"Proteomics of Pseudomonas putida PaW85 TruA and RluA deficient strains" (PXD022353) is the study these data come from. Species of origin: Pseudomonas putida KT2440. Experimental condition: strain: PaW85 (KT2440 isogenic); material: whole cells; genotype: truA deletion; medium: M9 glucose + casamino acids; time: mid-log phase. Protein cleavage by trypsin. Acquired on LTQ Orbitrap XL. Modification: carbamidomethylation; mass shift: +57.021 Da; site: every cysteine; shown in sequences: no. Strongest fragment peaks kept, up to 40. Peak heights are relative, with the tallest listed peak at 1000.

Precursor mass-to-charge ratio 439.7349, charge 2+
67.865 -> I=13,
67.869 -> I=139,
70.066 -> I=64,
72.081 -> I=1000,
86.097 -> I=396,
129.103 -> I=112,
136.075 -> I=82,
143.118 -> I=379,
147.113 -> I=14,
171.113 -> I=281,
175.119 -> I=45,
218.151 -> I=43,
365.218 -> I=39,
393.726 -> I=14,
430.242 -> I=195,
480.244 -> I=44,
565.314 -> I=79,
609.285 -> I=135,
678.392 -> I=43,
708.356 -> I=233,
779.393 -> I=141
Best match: VAVEDFAK, probability 99%
Formula: C40H63N9O13
Theoretical neutral mass: 877.4545 Da
Error: +0.8 ppm
Bonds covered: 7 of 7
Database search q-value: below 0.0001
Observed mass: 877.455 Da
Residues the ladder does not order: none
Marked peaks: {"72.081": "imm(V)", "129.103": "y1-H2O", "143.118": "a2", "147.113": "y1", "171.113": "b2", "218.151": "y2", "365.218": "y3", "480.244": "y4", "609.285": "y5", "708.356": "y6", "779.393": "y7"}